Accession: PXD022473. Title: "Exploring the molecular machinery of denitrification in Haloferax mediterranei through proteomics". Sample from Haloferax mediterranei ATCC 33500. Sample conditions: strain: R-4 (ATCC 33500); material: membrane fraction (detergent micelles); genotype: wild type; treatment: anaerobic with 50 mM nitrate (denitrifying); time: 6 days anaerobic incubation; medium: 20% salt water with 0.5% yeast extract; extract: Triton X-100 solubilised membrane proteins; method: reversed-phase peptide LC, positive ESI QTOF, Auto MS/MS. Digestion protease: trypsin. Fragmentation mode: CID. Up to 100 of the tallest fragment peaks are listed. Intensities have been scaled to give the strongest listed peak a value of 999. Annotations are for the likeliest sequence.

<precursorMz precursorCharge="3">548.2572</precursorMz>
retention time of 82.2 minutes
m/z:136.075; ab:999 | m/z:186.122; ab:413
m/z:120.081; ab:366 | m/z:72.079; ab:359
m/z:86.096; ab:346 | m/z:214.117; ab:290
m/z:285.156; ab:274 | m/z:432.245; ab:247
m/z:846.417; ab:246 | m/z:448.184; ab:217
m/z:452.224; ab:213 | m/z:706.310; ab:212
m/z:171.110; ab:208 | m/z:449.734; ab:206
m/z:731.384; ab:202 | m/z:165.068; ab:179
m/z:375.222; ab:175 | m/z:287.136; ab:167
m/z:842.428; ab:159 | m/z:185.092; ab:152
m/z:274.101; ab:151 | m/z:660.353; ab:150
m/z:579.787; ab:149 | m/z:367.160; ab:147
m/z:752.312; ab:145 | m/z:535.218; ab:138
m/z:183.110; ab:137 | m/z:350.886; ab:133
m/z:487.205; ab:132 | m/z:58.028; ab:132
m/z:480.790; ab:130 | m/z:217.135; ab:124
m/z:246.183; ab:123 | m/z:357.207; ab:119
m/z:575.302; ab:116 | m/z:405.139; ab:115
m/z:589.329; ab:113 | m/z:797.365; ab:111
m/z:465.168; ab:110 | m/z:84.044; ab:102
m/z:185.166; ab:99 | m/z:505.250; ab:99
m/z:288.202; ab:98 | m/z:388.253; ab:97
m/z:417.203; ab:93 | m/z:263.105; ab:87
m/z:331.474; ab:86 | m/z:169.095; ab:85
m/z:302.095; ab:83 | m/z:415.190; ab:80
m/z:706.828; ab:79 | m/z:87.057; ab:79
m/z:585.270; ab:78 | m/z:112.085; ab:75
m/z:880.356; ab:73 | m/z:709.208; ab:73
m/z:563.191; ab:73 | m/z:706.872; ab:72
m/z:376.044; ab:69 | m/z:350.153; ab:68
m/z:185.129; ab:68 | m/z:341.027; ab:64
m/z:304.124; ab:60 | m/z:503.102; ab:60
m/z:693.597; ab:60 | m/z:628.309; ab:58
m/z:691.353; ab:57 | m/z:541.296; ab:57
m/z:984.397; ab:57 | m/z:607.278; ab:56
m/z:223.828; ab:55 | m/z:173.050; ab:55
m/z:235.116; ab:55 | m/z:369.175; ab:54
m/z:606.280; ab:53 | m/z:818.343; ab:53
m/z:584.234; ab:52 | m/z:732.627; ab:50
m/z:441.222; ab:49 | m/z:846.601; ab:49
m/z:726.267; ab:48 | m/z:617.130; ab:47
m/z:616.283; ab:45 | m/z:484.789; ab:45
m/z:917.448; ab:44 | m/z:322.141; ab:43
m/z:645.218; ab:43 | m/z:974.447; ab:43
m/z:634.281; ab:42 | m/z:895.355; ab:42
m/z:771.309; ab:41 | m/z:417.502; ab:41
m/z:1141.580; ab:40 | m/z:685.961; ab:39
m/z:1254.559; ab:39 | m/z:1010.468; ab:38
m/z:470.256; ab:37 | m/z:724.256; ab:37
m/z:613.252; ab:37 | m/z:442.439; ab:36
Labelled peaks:
immonium V 72.079
immonium E-H2O 84.044
immonium L/I 86.096
immonium F 120.081
immonium Y 136.075
internal-VA 171.110
internal-AL 185.129
a2+ 186.122
b2+ 214.117
y2+ 246.183
internal-ASD 274.101
b3+ 285.156
internal-DGE 302.095
y3-H2O+ 357.207
y3+ 375.222
y4+ 432.245
y9++ 505.250
b6-H2O+ 616.283
b6+ 634.281
y6+ 660.353
y13-H2O++ 706.310
y13-NH3++ 706.828
y7+ 731.384
y8+ 846.417
b8-NH3+ 895.355
y11-NH3+ 1254.559
Assignment: NVASDFYDALDGEVK [almost certain, 99%]
Modified residues: none
Formula: C72H107N17O27
Theoretical neutral mass: 1641.7522 Da
Backbone bonds with an ion: 9 of 14
Protein: DNA-binding protein (HFX_0195, I3R126)
Location: 18-32
Species: Haloferax mediterranei
Stretches of unproven order: N1-V2, S4-F6, L10-D11, V14-K15